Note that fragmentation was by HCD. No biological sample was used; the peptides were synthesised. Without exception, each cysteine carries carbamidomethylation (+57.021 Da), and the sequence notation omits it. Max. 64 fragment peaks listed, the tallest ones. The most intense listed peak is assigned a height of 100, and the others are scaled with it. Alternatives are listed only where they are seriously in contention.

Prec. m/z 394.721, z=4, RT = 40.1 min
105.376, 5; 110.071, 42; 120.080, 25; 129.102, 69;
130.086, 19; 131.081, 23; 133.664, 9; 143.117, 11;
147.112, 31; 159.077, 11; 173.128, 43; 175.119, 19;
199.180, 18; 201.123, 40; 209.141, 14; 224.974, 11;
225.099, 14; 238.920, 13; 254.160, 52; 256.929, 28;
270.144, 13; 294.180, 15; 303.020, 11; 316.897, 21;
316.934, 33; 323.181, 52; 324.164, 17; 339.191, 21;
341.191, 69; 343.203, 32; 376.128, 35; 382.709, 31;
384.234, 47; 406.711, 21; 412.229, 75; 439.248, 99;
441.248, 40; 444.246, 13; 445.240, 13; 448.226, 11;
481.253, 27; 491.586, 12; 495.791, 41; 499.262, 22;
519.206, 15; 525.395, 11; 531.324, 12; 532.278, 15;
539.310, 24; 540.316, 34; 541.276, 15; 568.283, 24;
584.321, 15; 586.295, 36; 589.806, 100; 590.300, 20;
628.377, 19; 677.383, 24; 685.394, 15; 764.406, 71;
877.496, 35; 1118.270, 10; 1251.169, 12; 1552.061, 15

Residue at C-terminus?
Lysine (K).

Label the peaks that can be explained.
| m/z | ion |
|---|---|
| 439.248 | y7++ |
| 412.229 | b4 |
| 764.406 | y6 |
| 129.102 | y1-H2O |
| 341.191 | b3 |
| 323.181 | b3-H2O |
| 254.160 | b2 |
| 384.234 | a4 |
| 173.128 | int(SL-CO) |
| 110.071 | Imm-H |
| 495.791 | y8++ |
| 441.248 | y3 |
| 201.123 | int(SL) |
| 586.295 | b6 |
| 877.496 | y7 |
| 540.316 | y4 |
| 382.709 | y6++ |
| 147.112 | y1 |
| 481.253 | b5-H2O |
| 120.080 | Imm-F |
| 677.383 | y5 |
| 539.310 | y9++ |
| 568.283 | b6-H2O |
| 131.081 | int(SA-CO) |
| 499.262 | b5 |
| 339.191 | y5++ |
| 130.086 | y1-NH3 |
| 324.164 | b3-NH3 |
| 294.180 | y2 |
| 225.099 | int(SH) |
| 159.077 | int(SA) |

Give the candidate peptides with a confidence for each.
RPSASSLLSHVFFK
Confidence: firm, 99%